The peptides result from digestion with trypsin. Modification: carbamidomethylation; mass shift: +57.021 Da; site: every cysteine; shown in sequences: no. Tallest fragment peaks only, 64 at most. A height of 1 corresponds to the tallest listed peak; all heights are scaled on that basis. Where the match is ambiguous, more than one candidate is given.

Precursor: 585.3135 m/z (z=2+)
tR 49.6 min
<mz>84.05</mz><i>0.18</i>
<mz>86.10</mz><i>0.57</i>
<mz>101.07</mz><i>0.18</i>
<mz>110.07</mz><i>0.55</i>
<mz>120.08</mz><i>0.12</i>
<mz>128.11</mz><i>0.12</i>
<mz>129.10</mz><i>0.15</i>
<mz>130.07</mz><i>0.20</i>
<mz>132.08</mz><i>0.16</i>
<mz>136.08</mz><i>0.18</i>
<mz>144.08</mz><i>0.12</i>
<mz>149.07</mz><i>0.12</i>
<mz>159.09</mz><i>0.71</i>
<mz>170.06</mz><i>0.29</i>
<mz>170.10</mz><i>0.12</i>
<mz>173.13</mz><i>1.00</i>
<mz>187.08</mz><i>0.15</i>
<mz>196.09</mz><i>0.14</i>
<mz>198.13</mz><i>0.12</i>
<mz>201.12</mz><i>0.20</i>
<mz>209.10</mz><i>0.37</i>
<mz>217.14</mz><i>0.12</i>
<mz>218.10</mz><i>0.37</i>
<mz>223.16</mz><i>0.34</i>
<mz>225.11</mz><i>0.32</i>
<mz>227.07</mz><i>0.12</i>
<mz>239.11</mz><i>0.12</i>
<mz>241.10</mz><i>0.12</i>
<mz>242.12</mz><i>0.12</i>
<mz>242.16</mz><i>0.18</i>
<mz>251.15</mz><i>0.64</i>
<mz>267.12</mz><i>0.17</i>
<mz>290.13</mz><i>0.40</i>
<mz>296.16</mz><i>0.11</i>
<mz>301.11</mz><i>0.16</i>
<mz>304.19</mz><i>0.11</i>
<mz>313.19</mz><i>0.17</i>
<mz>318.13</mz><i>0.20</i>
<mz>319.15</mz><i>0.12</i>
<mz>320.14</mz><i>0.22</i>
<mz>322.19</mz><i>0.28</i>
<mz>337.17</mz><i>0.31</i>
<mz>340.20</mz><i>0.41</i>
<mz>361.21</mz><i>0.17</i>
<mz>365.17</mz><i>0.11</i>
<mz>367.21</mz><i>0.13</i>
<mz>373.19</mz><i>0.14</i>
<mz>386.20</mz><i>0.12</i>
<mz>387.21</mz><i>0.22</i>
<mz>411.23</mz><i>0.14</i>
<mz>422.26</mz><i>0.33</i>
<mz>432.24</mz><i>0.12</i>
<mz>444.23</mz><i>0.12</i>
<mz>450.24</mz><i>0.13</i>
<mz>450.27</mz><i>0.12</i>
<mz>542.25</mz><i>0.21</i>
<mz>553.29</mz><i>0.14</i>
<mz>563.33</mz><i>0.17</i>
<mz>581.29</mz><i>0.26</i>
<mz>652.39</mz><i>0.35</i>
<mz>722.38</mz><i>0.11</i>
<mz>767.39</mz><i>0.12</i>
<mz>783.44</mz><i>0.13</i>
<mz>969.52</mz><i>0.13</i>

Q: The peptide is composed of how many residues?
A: Length: 10 residues.

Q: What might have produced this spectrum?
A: SIWMLQAHLA
Match confidence: 0.99

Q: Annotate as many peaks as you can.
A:
y3 340.20
y4 411.23
y6 652.39
y7 783.44
y8 969.52
b2 201.12
b3 387.21
y3-H2O 322.19
a2 173.13
int. LQA 313.19
int. QAH 337.17
int. MLQA 444.23
imm(Q-NH3) 84.05
imm(L/I) 86.10
imm(Q) 101.07
imm(H) 110.07
imm(W) 159.09

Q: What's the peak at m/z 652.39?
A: The peak at m/z 652.39 is y6: the last 6 residues (LQAHLA), charge 1+.